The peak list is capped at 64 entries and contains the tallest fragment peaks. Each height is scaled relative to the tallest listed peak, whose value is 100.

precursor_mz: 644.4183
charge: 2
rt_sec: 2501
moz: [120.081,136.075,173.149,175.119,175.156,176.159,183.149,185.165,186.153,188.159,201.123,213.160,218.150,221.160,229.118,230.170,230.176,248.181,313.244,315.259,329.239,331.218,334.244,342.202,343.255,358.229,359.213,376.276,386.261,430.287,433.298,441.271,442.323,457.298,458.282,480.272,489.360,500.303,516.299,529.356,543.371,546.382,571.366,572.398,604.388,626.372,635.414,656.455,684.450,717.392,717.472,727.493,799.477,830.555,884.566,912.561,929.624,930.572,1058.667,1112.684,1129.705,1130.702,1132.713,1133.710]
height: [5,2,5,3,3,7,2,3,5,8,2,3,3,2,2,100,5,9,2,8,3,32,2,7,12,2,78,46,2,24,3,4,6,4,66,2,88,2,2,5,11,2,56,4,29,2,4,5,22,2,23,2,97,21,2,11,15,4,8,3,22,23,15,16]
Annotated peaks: 376.276 -> y(1), 489.360 -> y(2), 604.388 -> y(3), 717.472 -> y(4), 830.555 -> y(5), 929.624 -> y(6), 359.213 -> b(1), 458.282 -> b(2), 571.366 -> b(3), 684.450 -> b(4), 799.477 -> b(5), 912.561 -> b(6), 331.218 -> a(1), 430.287 -> a(2), 543.371 -> a(3), 656.455 -> a(4), 884.566 -> a(6), 635.414 -> parent-H2O(2+), 185.165 -> int(VL-CO), 201.123 -> int(LD-CO), 213.160 -> int(VL), 229.118 -> int(LD), 342.202 -> int(LLD), 441.271 -> int(VLLD), 230.170 -> cleaved tag
Potential peptides:
1) [+229.1629]-EVLLDIK[+229.1629] - 99%
Monoisotopic mass: 1286.8215 Da | Mass error: +0.4 ppm | Share of listed intensity explained: 78% | Neutral mass: 1286.822 Da | Order taken from the database: none

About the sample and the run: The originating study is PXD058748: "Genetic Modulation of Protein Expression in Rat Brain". organism=Rattus norvegicus. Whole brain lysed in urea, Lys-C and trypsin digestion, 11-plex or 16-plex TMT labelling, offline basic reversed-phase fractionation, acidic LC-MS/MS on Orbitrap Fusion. Digested with trypsin. Acquisition: HCD on Orbitrap Fusion.